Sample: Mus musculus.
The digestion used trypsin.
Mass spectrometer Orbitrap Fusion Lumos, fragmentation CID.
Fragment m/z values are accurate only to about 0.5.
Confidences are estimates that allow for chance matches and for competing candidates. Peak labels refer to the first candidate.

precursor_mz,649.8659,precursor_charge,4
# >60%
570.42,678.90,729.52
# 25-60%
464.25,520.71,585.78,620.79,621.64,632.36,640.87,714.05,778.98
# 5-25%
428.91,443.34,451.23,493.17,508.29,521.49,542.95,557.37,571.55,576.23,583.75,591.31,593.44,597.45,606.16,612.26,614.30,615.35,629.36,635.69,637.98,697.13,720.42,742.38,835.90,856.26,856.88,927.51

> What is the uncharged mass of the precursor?
With 1.00728 as the proton mass, (m/z − 1.00728) × 4 = 2595.434 Da.

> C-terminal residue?
Lysine, symbol K.

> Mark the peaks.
[(443.34, "y5++"), (451.23, "y1"), (508.29, "y2"), (557.37, "y7++"), (585.78, "y8++"), (614.30, "b3"), (620.79, "b9++"), (678.90, "y10++ or b10++"), (714.05, "b11++"), (729.52, "y11++"), (742.38, "b12++"), (778.98, "y12++"), (835.90, "y13++"), (927.51, "b6")]

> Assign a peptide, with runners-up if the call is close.
[+304.2071]-VLPLEALVTDAGEVTEM[+15.9949]GK[+304.2071] [confident, 99%]

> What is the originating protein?
Stalled ribosome sensor GCN1 (Gcn1, E9PVA8), residues 617 to 635.